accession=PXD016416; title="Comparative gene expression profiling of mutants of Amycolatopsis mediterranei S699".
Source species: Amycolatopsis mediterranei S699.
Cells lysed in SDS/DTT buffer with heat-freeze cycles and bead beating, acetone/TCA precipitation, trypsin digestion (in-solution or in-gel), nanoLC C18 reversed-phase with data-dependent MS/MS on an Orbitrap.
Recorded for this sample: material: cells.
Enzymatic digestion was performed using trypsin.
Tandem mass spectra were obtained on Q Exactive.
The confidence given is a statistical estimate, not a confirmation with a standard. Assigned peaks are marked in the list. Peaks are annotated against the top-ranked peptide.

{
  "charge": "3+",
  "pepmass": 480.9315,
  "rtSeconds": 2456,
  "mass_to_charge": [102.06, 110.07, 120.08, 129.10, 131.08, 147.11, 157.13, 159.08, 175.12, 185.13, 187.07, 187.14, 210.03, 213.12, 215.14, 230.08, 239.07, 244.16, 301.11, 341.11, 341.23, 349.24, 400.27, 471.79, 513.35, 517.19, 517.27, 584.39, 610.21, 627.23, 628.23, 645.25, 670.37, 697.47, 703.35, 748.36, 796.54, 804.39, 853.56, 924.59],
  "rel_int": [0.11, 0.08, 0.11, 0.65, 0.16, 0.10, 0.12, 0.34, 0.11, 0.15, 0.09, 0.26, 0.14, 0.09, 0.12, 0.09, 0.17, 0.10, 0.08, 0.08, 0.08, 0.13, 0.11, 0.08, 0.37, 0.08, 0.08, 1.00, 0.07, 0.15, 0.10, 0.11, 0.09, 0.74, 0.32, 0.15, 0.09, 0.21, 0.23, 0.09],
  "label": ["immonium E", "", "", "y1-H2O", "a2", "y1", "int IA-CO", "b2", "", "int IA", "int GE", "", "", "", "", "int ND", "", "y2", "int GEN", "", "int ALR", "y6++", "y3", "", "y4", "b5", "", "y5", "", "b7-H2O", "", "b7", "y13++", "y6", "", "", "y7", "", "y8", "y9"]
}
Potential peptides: {"TGENDAGVIALRPK": 0.99}
Modifications: none | Molecular formula: C61H105N19O21 | Calculated mass: 1439.7732 Da | Precursor error: -0.4 ppm | Matched intensity: 71% | Bonds covered: 11 of 13 | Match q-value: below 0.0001 | Order taken from the database: E3-D5